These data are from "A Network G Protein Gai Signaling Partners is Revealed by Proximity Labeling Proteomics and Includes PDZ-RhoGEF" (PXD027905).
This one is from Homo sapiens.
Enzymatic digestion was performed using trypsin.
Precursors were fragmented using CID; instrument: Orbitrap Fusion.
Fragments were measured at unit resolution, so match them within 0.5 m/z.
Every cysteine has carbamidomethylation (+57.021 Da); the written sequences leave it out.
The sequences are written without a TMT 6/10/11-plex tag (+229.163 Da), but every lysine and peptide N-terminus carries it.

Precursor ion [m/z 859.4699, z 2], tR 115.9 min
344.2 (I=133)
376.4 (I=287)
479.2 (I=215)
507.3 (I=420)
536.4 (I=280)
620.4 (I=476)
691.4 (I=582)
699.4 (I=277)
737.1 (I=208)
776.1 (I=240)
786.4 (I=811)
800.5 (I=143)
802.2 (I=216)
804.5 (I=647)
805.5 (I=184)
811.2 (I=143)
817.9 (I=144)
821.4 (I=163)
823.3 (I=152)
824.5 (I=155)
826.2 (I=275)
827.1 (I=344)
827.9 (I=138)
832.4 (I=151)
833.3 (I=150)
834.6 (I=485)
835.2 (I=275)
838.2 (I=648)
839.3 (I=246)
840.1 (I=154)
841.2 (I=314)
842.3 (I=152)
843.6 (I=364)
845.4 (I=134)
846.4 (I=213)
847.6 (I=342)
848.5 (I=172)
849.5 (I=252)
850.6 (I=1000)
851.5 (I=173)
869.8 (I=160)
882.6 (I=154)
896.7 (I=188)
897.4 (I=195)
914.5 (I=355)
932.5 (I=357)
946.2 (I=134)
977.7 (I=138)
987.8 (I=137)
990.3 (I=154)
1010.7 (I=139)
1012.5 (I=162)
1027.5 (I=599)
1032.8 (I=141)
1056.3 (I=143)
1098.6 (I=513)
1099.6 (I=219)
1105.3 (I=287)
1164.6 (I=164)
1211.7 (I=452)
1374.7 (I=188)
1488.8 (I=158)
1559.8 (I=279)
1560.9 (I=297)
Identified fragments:
mz,ion
376.4,y1
536.4,y2
699.4,y3
786.4,y4
914.5,y5
1027.5,y6
1098.6,y7
1211.7,y8
1374.7,y9
344.2,b1
507.3,b2
620.4,b3
691.4,b4
804.5,b5
932.5,b6
1164.6,b8-H2O
479.2,a2
850.6,precursor-H2O++
805.5,b5 iso1
1099.6,y7 iso1
Candidates, best first:
1) NYLALQSYCK | 99%
Molecular formula: C72[13C]8H126N16[15N]2O21S
Calculated mass: 1716.9275 Da
Share of listed intensity explained: 46%
Backbone bonds with an ion: 9 of 9
Source protein: PHD finger protein 14 (PHF14, O94880)
Protein positions: 510-519
Observed mass: 1716.925 Da